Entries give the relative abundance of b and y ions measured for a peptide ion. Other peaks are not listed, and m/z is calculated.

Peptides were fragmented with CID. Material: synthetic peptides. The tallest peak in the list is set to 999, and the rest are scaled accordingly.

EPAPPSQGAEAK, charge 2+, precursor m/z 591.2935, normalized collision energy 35
Mz 218.150 Int 40 = y2, Mz 347.193 Int 20 = y3, Mz 394.201 Int 10 = y8²⁺, Mz 418.230 Int 20 = y4, Mz 442.727 Int 999 = y9²⁺,
Mz 475.251 Int 120 = y5, Mz 478.246 Int 210 = y10²⁺, Mz 526.772 Int 80 = y11²⁺, Mz 579.277 Int 370 = b6, Mz 603.310 Int 90 = y6,
Mz 690.342 Int 40 = y7, Mz 707.336 Int 30 = b7, Mz 764.357 Int 20 = b8, Mz 787.394 Int 130 = y8, Mz 835.394 Int 20 = b9,
Mz 884.447 Int 110 = y9, Mz 955.484 Int 20 = y10, Mz 1035.474 Int 40 = b11, Mz 1052.537 Int 30 = y11

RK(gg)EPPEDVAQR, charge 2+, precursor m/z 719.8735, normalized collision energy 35
Mz 374.215 Int 30 = y3, Mz 399.246 Int 40 = b2, Mz 456.233 Int 60 = y8²⁺, Mz 473.283 Int 999 = y4, Mz 520.754 Int 20 = y9²⁺,
Mz 528.289 Int 390 = b3, Mz 533.270 Int 20 = b8²⁺, Mz 568.788 Int 80 = b9²⁺, Mz 588.310 Int 80 = y5, Mz 625.342 Int 20 = b4,
Mz 632.818 Int 60 = b10²⁺, Mz 641.823 Int 100 = y10²⁺, Mz 851.437 Int 150 = b6, Mz 911.458 Int 669 = y8, Mz 966.464 Int 649 = b7,
Mz 1065.532 Int 70 = b8, Mz 1136.569 Int 70 = b9, Mz 1264.628 Int 60 = b10, Mz 1282.639 Int 90 = y10

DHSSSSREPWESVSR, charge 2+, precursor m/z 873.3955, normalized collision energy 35
Mz 448.251 Int 79 = y4, Mz 703.837 Int 13 = y12²⁺, Mz 747.353 Int 39 = y13²⁺, Mz 757.322 Int 13 = b7, Mz 786.340 Int 13 = b14²⁺,
Mz 815.882 Int 999 = y14²⁺, Mz 860.426 Int 118 = y7, Mz 886.365 Int 39 = b8, Mz 989.469 Int 26 = y8, Mz 1298.540 Int 53 = b11

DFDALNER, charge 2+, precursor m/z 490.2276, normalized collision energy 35
Mz 175.119 Int 60 = y1, Mz 263.103 Int 370 = b2, Mz 304.162 Int 80 = y2, Mz 359.180 Int 10 = y6²⁺, Mz 378.130 Int 280 = b3,
Mz 418.204 Int 480 = y3, Mz 432.714 Int 30 = y7²⁺, Mz 449.167 Int 270 = b4, Mz 531.289 Int 430 = y4, Mz 562.251 Int 270 = b5,
Mz 602.326 Int 360 = y5, Mz 676.294 Int 40 = b6, Mz 717.353 Int 999 = y6, Mz 805.336 Int 20 = b7

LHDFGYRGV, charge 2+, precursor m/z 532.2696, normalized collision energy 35
Mz 251.150 Int 539 = b2, Mz 331.209 Int 30 = y3, Mz 366.177 Int 200 = b3, Mz 367.169 Int 20 = b6²⁺, Mz 445.219 Int 90 = b7²⁺,
Mz 473.730 Int 100 = b8²⁺, Mz 475.728 Int 759 = y8²⁺, Mz 494.272 Int 30 = y4, Mz 513.246 Int 50 = b4, Mz 551.294 Int 140 = y5,
Mz 570.267 Int 20 = b5, Mz 698.362 Int 330 = y6, Mz 733.330 Int 20 = b6, Mz 813.389 Int 999 = y7

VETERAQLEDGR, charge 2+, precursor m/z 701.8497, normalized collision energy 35
Mz 232.140 Int 400 = y2, Mz 330.166 Int 20 = b3, Mz 347.167 Int 70 = y3, Mz 472.749 Int 150 = y8²⁺, Mz 476.210 Int 30 = y4,
Mz 537.270 Int 10 = y9²⁺, Mz 587.794 Int 400 = y10²⁺, Mz 589.294 Int 50 = y5, Mz 615.310 Int 40 = b5, Mz 686.347 Int 20 = b6,
Mz 717.353 Int 20 = y6, Mz 788.390 Int 110 = y7, Mz 814.405 Int 40 = b7, Mz 927.489 Int 70 = b8, Mz 944.491 Int 30 = y8,
Mz 1056.532 Int 170 = b9, Mz 1073.533 Int 10 = y9, Mz 1171.559 Int 999 = b10, Mz 1228.580 Int 30 = b11

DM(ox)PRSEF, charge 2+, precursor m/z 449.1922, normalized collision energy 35
Mz 166.086 Int 140 = y1, Mz 263.070 Int 340 = b2, Mz 295.129 Int 10 = y2, Mz 366.653 Int 120 = b6²⁺, Mz 382.161 Int 10 = y3,
Mz 391.679 Int 50 = y6²⁺, Mz 516.224 Int 20 = b4, Mz 603.255 Int 30 = b5, Mz 635.315 Int 999 = y5, Mz 732.298 Int 250 = b6

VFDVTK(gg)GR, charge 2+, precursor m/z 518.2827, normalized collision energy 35
Mz 175.119 Int 30 = y1, Mz 232.140 Int 160 = y2, Mz 247.144 Int 250 = b2, Mz 288.167 Int 10 = y4²⁺, Mz 362.171 Int 380 = b3,
Mz 395.214 Int 120 = y6²⁺, Mz 461.239 Int 360 = b4, Mz 468.749 Int 280 = y7²⁺, Mz 474.278 Int 260 = y3, Mz 562.287 Int 60 = b5,
Mz 575.326 Int 689 = y4, Mz 674.394 Int 280 = y5, Mz 789.421 Int 999 = y6, Mz 804.425 Int 160 = b6, Mz 861.446 Int 20 = b7,
Mz 936.490 Int 30 = y7

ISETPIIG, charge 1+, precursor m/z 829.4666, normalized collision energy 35
Mz 399.260 Int 480 = y4, Mz 431.214 Int 50 = b4, Mz 500.308 Int 80 = y5, Mz 528.266 Int 50 = b5, Mz 629.350 Int 20 = y6,
Mz 641.350 Int 390 = b6, Mz 716.383 Int 10 = y7, Mz 754.435 Int 999 = b7

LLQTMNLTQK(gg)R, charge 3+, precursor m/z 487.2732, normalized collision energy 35
Mz 227.175 Int 160 = b2, Mz 323.685 Int 40 = y4²⁺, Mz 355.234 Int 40 = b3, Mz 380.227 Int 20 = y5²⁺, Mz 417.257 Int 20 = y2,
Mz 437.249 Int 30 = y6²⁺, Mz 456.282 Int 10 = b4, Mz 502.769 Int 40 = y7²⁺, Mz 545.315 Int 90 = y3, Mz 553.293 Int 220 = y8²⁺,
Mz 587.322 Int 10 = b5, Mz 617.322 Int 999 = y9²⁺, Mz 646.363 Int 50 = y4, Mz 673.864 Int 180 = y10²⁺, Mz 701.365 Int 20 = b6,
Mz 814.449 Int 10 = b7

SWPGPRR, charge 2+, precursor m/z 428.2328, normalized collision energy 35
Mz 175.119 Int 60 = y1, Mz 274.119 Int 150 = b2, Mz 291.677 Int 999 = y5²⁺, Mz 371.171 Int 70 = b3, Mz 384.717 Int 60 = y6²⁺,
Mz 485.294 Int 50 = y4, Mz 582.347 Int 250 = y5, Mz 681.347 Int 50 = b6

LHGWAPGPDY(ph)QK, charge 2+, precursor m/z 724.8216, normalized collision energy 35
Mz 251.150 Int 150 = b2, Mz 308.172 Int 60 = b3, Mz 466.225 Int 80 = b9²⁺, Mz 494.251 Int 120 = b4, Mz 518.201 Int 80 = y3,
Mz 565.288 Int 629 = b5, Mz 633.228 Int 30 = y4, Mz 651.769 Int 10 = b11²⁺, Mz 662.341 Int 30 = b6, Mz 668.280 Int 160 = y11²⁺,
Mz 730.281 Int 10 = y5, Mz 787.302 Int 120 = y6, Mz 884.355 Int 999 = y7, Mz 931.442 Int 60 = b9, Mz 955.392 Int 280 = y8,
Mz 1141.471 Int 70 = y9, Mz 1174.472 Int 30 = b10, Mz 1198.493 Int 480 = y10, Mz 1302.530 Int 30 = b11